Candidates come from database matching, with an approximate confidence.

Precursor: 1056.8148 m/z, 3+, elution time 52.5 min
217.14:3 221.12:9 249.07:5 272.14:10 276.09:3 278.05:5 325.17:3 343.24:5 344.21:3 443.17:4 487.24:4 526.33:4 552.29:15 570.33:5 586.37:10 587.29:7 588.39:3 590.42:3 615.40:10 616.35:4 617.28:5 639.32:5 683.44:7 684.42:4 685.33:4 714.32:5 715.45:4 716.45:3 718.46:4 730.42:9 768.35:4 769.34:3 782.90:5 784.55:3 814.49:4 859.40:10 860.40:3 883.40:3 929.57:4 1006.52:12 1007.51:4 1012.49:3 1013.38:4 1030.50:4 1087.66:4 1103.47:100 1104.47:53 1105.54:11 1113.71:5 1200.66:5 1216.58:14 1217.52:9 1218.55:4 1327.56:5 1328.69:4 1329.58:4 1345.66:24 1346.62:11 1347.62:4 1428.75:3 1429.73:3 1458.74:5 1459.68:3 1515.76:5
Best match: TFYNLEDFYGNAM[Oxidation]QIELPFEDQSQPR, probability 99%
Modified residues: oxidation on M13
Formula: C142H202N34O47S
Calculated monoisotopic mass: 3167.4182 Da
Bond coverage: 16 of 25
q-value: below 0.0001
Stretches of unproven order: T1-F2, Y3-N4, Y9-Q14, S23-Q24, P25-R26
Peak annotations: 1103.47 y9; 1104.47 y9 13C; 1345.66 y11; 552.29 y9++; 1216.58 y10; 1006.52 y8; 272.14 y2; 615.40 y5; 859.40 y7; 730.42 y6; 1217.52 y10 13C; 221.12 a2; 249.07 b2; 639.32 b5; 1458.74 y12; 782.90 b13-H2O++; 1327.56 y11-H2O; 1013.38 b8-NH3; 526.33 b4; 1007.51 y8 13C; 487.24 y4; 1030.50 b8; 768.35 b6; 616.35 y5 13C; 883.40 b7; 860.40 y7 13C; 1459.68 y12 13C; 1012.49 b8-H2O

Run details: Taxonomy: Arabidopsis thaliana. enzyme=trypsin. Run on Orbitrap Fusion. MS2 resolution: low (0.5 m/z tolerance).